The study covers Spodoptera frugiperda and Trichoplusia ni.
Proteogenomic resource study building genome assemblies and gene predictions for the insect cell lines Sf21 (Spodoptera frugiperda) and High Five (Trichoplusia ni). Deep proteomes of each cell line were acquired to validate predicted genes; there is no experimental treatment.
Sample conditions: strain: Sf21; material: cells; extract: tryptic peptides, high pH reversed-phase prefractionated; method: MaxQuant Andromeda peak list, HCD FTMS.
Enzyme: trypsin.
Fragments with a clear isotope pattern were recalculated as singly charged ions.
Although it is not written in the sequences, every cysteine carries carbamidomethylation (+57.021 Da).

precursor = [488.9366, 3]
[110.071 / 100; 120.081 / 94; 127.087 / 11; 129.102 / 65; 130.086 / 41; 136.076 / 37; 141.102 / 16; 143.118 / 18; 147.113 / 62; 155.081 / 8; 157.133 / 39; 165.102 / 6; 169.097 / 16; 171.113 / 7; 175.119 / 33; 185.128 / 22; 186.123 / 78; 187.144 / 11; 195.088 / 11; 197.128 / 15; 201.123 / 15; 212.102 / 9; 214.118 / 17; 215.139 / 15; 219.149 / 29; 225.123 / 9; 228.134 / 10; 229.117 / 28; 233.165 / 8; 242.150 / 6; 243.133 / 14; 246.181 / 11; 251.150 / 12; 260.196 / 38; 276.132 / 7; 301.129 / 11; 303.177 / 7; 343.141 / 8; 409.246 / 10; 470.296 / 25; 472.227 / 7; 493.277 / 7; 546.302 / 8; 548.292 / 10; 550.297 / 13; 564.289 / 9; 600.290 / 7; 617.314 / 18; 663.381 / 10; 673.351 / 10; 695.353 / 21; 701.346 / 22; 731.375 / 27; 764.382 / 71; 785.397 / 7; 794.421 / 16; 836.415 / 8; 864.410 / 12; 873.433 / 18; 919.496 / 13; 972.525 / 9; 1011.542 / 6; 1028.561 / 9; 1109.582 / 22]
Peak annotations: Imm-H (110.071), y1-H2O (129.102), y1 (147.113), y1-NH3 (130.086), Imm-Y (136.076), y9 (1109.582), a2 (215.139), b2 (243.133), b5 (550.297), b8 (919.496), y2 (246.181), y3 (409.246), b6 (663.381), b2-H2O (225.123), y8 (972.525), y4 (546.302), b4 (493.277), y6-NH3 (785.397)
Sequences that fit:
1. [Formyl]-LTLHGLQQHYVK (0.85)
2. LT[Formyl]LHGLQQHYVK (0.05)
Same sequence; the site is what is uncertain.
Calculated mass: 1463.7885 Da
Error: -0.4 ppm
Protein: RNA helicase (LOC118274820, A0A2H1VKS8)
Taxon: Spodoptera frugiperda
Measured neutral mass: 1463.788 Da
Order not shown by the fragments: L1-T2